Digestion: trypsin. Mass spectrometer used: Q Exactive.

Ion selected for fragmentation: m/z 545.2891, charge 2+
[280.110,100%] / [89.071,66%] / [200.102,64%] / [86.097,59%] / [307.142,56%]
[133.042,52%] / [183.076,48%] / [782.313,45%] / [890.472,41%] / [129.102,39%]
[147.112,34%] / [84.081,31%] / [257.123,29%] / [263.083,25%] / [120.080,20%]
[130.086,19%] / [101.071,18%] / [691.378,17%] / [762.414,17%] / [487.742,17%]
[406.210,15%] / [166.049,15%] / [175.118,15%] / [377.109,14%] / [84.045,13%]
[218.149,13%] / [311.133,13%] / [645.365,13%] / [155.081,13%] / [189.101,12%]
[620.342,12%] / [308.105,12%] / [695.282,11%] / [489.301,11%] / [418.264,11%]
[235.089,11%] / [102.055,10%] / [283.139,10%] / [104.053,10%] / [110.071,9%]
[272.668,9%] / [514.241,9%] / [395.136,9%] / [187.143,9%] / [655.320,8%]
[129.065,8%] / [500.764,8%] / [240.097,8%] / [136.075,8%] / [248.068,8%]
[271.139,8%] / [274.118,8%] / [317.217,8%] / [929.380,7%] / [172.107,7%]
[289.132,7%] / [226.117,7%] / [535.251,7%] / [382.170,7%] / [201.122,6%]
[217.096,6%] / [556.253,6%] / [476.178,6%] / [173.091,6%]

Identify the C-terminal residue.
K, lysine.

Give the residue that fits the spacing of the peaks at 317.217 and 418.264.
Measured gap 101.047 versus residue mass 101.048: a match to threonine (T).

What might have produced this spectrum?
AQGAAAMATVAK (99%)

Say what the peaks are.
imm(Q-NH3) = 84.045, imm(K-NH3) = 84.081, imm(Q) = 101.071, imm(M) = 104.053, y1-H2O = 129.102, y1-NH3 = 130.086, y1 = 147.112, a2 = 172.107, b2-NH3 = 183.076, b2 = 200.102, y2-NH3 = 201.122, y2 = 218.149, b3-NH3 = 240.097, b3 = 257.123, internal GAAA = 271.139, b4-NH3 = 311.133, y3 = 317.217, b5-NH3 = 382.170, y4 = 418.264, y5 = 489.301, y11-H2O^2+ = 500.764, y6 = 620.342, y7 = 691.378, y8 = 762.414, y10 = 890.472
Further peaks fit a co-eluting peptide: C[Carbamidomethyl]FSC[Carbamidomethyl]EVC[Carbamidomethyl]K (2+, m/z 545.21): y2 = 307.142, b2 = 308.105, b3 = 395.136, y3 = 406.210, y4 = 535.251, y5 = 695.282, y6 = 782.313, y7 = 929.380